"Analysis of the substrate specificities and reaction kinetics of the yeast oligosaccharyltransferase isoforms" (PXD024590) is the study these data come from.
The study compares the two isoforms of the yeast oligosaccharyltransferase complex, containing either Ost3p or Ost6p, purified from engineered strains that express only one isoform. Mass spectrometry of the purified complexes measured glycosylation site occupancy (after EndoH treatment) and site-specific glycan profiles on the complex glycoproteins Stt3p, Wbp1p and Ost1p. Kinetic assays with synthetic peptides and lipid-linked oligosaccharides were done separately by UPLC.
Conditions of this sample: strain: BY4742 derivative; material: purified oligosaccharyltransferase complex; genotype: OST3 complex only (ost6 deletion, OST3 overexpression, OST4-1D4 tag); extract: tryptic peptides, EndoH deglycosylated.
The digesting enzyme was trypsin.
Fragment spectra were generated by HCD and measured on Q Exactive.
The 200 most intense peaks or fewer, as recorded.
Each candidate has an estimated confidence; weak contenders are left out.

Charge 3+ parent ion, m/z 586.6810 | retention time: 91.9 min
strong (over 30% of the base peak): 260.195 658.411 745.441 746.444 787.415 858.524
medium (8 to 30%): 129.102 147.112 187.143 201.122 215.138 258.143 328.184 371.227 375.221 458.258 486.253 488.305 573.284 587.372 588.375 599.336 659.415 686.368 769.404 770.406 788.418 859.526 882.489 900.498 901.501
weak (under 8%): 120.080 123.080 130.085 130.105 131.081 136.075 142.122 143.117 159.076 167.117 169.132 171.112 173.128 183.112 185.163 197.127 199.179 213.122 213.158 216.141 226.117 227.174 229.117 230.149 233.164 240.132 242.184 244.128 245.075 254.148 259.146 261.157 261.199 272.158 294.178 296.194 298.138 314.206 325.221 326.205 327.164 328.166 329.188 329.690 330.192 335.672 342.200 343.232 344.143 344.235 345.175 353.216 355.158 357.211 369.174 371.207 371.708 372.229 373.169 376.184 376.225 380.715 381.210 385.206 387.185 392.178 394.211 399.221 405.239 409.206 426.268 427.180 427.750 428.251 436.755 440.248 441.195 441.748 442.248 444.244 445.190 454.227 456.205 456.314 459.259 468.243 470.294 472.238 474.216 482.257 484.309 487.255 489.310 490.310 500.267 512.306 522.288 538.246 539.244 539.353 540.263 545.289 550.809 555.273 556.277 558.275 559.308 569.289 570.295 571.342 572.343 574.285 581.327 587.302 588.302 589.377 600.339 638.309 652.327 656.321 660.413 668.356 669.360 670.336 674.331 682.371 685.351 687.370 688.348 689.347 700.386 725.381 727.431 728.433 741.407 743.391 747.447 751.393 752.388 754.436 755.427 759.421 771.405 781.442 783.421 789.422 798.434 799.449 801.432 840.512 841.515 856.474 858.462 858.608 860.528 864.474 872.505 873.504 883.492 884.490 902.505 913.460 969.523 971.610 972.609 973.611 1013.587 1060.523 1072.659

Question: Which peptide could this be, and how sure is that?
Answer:
1. LTKDEVTIISAVLDLK	0.99

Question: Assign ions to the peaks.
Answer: 129.102 is y1-H2O, 130.085 is y1-NH3, 130.105 is y1-H2O 13C, 131.081 is int SA-CO, 143.117 is int AV-CO, 147.112 is y1, 159.076 is int SA, 171.112 is int AV, 173.128 is int VT-CO, 183.112 is int VT-H2O, 185.163 is int VL-CO, 187.143 is a2, 197.127 is b2-H2O, 199.179 is int II-CO, 201.122 is int VT, 213.158 is int VL, 215.138 is b2, 216.141 is b2 13C, 227.174 is int II, 229.117 is int EV, 230.149 is int TK, 240.132 is int SAV-H2O, 242.184 is y2-H2O, 244.128 is int KD, 245.075 is int DE, 254.148 is int ISA-H2O, 258.143 is int SAV, 259.146 is int SAV 13C, 260.195 is y2, 261.199 is y2 13C, 272.158 is int ISA, 296.194 is int VTI-H2O, 314.206 is int VTI, 325.221 is b3-H2O, 326.205 is b3-NH3, 327.164 is int TKD-H2O, 328.166 is int TKD-H2O 13C, 328.184 is int VLD, 329.188 is int VLD 13C, 330.192 is int VLD 13C2, 342.200 is int LDL, 343.232 is b3, 344.143 is int DEV, 344.235 is b3 13C, 345.175 is int TKD, 355.158 is int KDE-H2O, 357.211 is y3-H2O, 371.227 is int ISAV, 372.229 is int ISAV 13C, 373.169 is int KDE, 375.221 is y3, 376.225 is y3 13C, 385.206 is b7-H2O++, 394.211 is b7++, 399.221 is int AVLD, 440.248 is b4-H2O, 441.748 is b8-H2O++, 442.248 is b8-H2O++ 13C, 445.190 is int DEVT, 458.258 is b4, 459.259 is b4 13C, 470.294 is y4-H2O, 472.238 is int KDEV, 474.216 is int TKDE, 488.305 is y4, 489.310 is y4 13C, 490.310 is y4 13C2, 550.809 is b10++, 569.289 is b5-H2O, 570.295 is b5-H2O 13C, 658.411 is y6, 659.415 is y6 13C, 660.413 is y6 13C2, 668.356 is b6-H2O, 669.360 is b6-H2O 13C, 686.368 is b6, 687.370 is b6 13C, 727.431 is y7-H2O, 728.433 is y7-H2O 13C, 741.407 is b14-NH3++, 745.441 is y7, 746.444 is y7 13C, 747.447 is y7 13C2, 759.421 is a7, 769.404 is b7-H2O, 770.406 is b7-H2O 13C, 771.405 is b7-H2O 13C2, 787.415 is b7, 788.418 is b7 13C, 789.422 is b7 13C2, 840.512 is y8-H2O, 841.515 is y8-H2O 13C, 858.524 is y8, 859.526 is y8 13C, 860.528 is y8 13C2, 872.505 is a8, 873.504 is a8 13C, 882.489 is b8-H2O, 883.492 is b8-H2O 13C, 884.490 is b8-H2O 13C2, 900.498 is b8, 901.501 is b8 13C, 902.505 is b8 13C2, 971.610 is y9, 972.609 is y9 13C, 973.611 is y9 13C2, 1013.587 is b9, 1072.659 is y10
Another precursor seems to contribute: IFDIYLDFK (2+), giving 261.157 is b2, 294.178 is y2, 376.184 is b3, 409.206 is y3, 522.288 is y4, 652.327 is b5, 685.351 is y5, 798.434 is y6, 913.460 is y7, 1060.523 is y8